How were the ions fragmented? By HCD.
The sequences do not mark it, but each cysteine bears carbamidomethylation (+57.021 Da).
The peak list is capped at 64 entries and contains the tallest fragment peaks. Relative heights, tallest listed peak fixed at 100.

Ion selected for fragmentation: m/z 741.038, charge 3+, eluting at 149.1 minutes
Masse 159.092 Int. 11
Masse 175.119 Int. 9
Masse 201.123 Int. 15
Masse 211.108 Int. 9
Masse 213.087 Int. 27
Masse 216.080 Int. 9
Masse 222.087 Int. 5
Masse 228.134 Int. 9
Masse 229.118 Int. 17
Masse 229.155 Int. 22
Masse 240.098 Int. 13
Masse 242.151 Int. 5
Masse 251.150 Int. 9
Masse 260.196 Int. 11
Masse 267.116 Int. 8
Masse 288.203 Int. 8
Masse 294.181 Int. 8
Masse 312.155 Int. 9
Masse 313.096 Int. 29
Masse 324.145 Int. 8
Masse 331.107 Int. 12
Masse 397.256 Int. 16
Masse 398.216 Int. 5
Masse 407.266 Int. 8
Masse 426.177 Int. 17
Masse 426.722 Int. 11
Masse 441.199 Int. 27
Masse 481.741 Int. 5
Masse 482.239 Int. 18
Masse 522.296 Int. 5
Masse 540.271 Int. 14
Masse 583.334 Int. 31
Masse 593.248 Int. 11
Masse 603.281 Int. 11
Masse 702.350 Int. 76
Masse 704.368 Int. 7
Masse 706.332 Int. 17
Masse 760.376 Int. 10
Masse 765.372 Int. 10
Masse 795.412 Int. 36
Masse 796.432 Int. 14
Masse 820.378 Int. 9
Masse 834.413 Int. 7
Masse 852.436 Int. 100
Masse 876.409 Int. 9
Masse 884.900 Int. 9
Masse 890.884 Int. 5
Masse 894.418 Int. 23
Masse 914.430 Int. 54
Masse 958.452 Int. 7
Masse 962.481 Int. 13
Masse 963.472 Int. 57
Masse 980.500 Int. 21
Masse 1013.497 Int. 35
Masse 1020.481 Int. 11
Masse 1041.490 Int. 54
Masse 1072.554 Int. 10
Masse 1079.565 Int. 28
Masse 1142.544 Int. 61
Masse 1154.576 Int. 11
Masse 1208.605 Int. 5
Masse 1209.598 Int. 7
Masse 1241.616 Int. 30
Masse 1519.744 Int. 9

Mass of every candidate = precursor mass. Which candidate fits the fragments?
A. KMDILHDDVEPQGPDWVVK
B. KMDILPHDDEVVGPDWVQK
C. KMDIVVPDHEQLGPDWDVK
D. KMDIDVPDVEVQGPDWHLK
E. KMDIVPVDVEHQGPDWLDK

D = KMDIDVPDVEVQGPDWHLK. Count of matched b and y ions: 1 for A, 0 for B, 0 for C, 18 for D and 2 for E.

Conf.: 99%
Fragment assignments: 159.092 (W immonium) | 201.123 (internal DI-CO) | 213.087 (internal PD) | 228.134 (internal VQ) | 229.118 (internal DI) | 251.150 (internal HL) | 260.196 (y2) | 312.155 (internal DVP) | 324.145 (internal WH) | 397.256 (y3) | 398.216 (y6++) | 426.722 (y7++) | 441.199 (internal PDVE) | 481.741 (y8-H2O++) | 482.239 (y8-NH3++) | 583.334 (y4) | 603.281 (b5) | 702.350 (b6) | 760.376 (y13++) | 795.412 (y6) | 852.436 (y7) | 914.430 (b8) | 962.481 (y8-H2O) | 963.472 (y8-NH3) | 980.500 (y8) | 1013.497 (b9) | 1079.565 (y9) | 1142.544 (b10) | 1208.605 (y10) | 1241.616 (b11) | 1519.744 (y13)